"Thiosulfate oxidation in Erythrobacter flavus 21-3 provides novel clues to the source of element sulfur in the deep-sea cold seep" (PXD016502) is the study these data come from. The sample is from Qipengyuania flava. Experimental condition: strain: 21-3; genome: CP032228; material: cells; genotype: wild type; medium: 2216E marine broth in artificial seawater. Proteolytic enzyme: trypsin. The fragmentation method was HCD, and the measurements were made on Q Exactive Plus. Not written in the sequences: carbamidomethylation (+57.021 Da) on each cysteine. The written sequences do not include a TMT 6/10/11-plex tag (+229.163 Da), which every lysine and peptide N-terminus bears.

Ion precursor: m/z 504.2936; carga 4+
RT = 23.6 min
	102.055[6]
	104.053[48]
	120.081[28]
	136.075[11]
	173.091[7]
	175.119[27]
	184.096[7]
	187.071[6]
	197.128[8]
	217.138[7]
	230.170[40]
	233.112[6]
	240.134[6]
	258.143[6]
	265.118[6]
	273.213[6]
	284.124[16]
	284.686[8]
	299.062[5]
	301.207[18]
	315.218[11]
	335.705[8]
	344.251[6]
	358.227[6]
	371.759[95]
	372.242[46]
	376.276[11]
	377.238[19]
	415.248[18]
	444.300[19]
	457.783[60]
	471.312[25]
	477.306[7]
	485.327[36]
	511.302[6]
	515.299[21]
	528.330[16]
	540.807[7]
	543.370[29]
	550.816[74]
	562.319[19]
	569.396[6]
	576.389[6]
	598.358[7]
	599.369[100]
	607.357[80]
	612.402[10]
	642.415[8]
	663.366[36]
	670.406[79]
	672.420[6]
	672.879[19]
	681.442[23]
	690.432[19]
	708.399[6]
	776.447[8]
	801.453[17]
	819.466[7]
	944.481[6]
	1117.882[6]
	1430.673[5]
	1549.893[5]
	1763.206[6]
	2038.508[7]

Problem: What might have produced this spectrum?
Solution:
1. AALNAMLADGDIPKR - 0.99

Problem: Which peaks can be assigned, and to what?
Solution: [(104.053, "imm. M"), (175.119, "y(1)+"), (187.071, "int. AD"), (230.170, "intact tag"), (273.213, "a(1)+"), (301.207, "b(1)+"), (315.218, "y(3)++"), (344.251, "a(2)+"), (371.759, "y(4)++"), (372.242, "b(2)+"), (457.783, "y(6)++"), (485.327, "b(3)+"), (515.299, "y(7)++"), (550.816, "y(8)++"), (598.358, "y(9)-H2O++"), (599.369, "b(4)+"), (607.357, "y(9)++"), (612.402, "y(3)-NH3+"), (642.415, "a(5)+"), (670.406, "b(5)+"), (672.879, "y(10)++"), (708.399, "y(11)++"), (801.453, "b(6)+")]

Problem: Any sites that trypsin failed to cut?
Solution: The count is 1, after K14.